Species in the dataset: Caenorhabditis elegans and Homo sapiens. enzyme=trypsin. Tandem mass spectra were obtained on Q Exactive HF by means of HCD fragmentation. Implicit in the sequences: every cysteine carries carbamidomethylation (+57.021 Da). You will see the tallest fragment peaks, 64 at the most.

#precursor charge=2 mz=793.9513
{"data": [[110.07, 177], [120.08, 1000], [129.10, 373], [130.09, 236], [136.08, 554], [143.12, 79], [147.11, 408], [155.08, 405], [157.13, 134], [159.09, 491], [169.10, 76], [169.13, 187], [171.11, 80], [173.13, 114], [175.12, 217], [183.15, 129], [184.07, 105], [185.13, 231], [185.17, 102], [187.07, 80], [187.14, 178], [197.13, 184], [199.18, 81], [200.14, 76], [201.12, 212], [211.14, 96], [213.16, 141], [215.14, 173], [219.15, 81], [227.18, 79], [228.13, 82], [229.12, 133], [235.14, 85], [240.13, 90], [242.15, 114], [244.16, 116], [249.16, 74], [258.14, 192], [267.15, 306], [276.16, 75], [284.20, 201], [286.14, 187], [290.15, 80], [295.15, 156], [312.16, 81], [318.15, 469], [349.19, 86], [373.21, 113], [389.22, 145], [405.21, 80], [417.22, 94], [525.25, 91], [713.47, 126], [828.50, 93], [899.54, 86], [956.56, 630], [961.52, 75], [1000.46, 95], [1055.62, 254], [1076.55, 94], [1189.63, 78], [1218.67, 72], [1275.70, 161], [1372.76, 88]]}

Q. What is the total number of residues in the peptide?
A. Number of residues: 15.

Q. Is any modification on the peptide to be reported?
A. No, none.

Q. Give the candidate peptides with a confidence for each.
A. LTPGYVGADLQALIR - 99%

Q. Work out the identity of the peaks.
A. y9 at 956.56; immonium Y at 136.08; internal PGY at 318.15; y10 at 1055.62; y1 at 175.12; a3 at 284.20; b2-H2O at 197.13; a2 at 187.14; b2 at 215.14; y12 at 1275.70; y6 at 713.47; internal PGYV at 417.22; y7 at 828.50; y13 at 1372.76; y8 at 899.54; internal VGA at 228.13; y11 at 1218.67

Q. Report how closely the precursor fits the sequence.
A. That is an error of +3.3 ppm, since the calculated m/z is 793.9487.

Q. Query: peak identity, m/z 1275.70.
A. The ion y12 gives the peak at m/z 1275.70; it corresponds to the last 12 residues (GYVGADLQALIR), charge 1+.

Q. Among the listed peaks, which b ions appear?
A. b2.

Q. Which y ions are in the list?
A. y1, y6, y7, y8, y9, y10, y11, y12 and y13.